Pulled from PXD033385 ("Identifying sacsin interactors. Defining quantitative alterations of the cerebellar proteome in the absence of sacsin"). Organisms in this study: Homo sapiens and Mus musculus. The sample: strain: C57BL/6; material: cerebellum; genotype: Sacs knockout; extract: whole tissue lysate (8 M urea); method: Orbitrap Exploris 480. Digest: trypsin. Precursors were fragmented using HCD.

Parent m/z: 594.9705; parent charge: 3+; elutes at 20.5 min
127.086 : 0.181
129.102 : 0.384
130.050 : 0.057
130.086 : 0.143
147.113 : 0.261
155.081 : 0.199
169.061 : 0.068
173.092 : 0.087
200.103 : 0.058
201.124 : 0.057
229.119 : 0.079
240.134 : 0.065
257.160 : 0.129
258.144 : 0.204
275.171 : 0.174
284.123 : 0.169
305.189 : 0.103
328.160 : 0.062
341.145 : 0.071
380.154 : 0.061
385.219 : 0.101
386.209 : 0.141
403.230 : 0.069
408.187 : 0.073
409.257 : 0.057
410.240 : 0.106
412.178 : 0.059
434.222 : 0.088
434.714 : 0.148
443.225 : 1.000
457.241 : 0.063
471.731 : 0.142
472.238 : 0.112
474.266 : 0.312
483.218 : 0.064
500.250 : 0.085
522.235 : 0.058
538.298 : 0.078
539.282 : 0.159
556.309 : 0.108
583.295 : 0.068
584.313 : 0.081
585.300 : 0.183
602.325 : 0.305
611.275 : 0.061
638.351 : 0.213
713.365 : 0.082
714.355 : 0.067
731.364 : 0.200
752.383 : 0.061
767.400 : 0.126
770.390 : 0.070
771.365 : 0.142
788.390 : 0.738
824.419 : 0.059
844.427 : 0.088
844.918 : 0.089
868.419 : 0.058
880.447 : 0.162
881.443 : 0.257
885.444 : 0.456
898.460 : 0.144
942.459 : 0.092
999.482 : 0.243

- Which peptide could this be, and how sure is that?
    QGKLEVEGGPGEQAQQK - secure

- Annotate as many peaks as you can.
  147.113 y1; 275.171 y2; 403.230 y3; 474.266 y4; 602.325 y5; 731.364 y6; 788.390 y7; 885.444 y8; 443.225 y8^2; 942.459 y9; 471.731 y9^2; 999.482 y10; 500.250 y10^2; 556.309 b5; 898.460 b9; 129.102 y1-H2O; 130.086 y1-NH3; 257.160 y2-H2O; 258.144 y2-NH3; 385.219 y3-H2O; 386.209 y3-NH3; 457.241 y4-NH3; 585.300 y5-NH3; 713.365 y6-H2O; 771.365 y7-NH3; 868.419 y8-NH3; 434.222 y8-H2O^2; 434.714 y8-NH3^2; 169.061 b2-NH3; 409.257 b4-H2O; 410.240 b4-NH3; 538.298 b5-H2O; 539.282 b5-NH3; 638.351 b6-NH3; 767.400 b7-NH3; 824.419 b8-NH3; 880.447 b9-H2O; 881.443 b9-NH3; 127.086 internal GP-CO; 155.081 internal GP; 200.103 internal QA; 201.124 internal EV-CO; 229.119 internal EV; 284.123 internal PGE; 328.160 internal QAQ; 341.145 internal EGGP; 483.218 internal PGEQA; 611.275 internal PGEQAQ

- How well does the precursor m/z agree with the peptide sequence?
  -0.6 ppm, based on a calculated m/z of 594.9709.

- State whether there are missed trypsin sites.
  Missed sites: 1, after K3.

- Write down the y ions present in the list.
  y1, y2, y3, y4, y5, y6, y7, y8, y9 and y10.

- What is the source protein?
  Transcription elongation factor A protein-like 5 (Tceal5, Q8CCT4, Mus musculus), residues 44 to 60.